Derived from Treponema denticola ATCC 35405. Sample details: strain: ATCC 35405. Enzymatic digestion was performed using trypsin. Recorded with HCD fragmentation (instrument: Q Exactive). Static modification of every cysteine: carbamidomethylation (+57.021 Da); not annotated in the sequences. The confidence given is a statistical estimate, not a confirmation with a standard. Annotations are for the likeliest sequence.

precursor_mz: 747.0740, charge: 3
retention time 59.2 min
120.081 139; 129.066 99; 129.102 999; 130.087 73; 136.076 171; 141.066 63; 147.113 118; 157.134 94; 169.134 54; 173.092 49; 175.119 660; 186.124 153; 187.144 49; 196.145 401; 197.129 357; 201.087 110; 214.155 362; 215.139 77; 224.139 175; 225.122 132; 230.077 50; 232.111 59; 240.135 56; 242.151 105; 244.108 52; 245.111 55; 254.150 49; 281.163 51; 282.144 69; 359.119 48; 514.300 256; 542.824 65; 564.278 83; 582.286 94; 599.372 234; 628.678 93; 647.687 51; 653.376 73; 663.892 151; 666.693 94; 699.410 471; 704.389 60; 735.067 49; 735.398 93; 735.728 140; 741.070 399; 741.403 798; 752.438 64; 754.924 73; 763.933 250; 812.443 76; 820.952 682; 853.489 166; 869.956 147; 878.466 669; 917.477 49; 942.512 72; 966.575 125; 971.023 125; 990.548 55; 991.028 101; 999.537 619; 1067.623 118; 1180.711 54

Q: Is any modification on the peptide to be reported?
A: Nope.

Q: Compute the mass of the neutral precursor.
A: 2238.200 Da. Working: subtract the proton mass 1.00728 from the m/z, then multiply by 3.

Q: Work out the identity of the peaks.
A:
y1	175.119
y4	514.300
y9^2	542.824
y10^2	599.372
y11^2	663.892
y12^2	699.410
y13^2	763.933
y14^2	820.952
y15^2	878.466
y16^2	942.512
y17^2	971.023
y17^3	647.687
y18^2	999.537
y18^3	666.693
y19^3	704.389
b2	242.151
y5-NH3	653.376
y6-NH3	752.438
y7-NH3	853.489
y8-NH3	966.575
y9-NH3	1067.623
y10-NH3	1180.711
y13-H2O^2	754.924
y14-NH3^2	812.443
y15-NH3^2	869.956
y18-NH3^2	991.028
b2-H2O	224.139
b2-NH3	225.122
b3-H2O	281.163
b3-NH3	282.144
b6-NH3	582.286
a2	214.155
prec-H2O^3	741.070
prec-NH3^3	741.403
int(EA-CO)	173.092
int(GK)	186.124
int(LT-CO)	187.144
int(LT-H2O)	197.129
int(EA)	201.087
int(LT)	215.139
int(DN)	230.077
int(DNE)	359.119

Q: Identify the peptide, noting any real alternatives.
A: QLGGKDNEAELTLTVRPLER
Estimated confidence: 99%
Could also be: -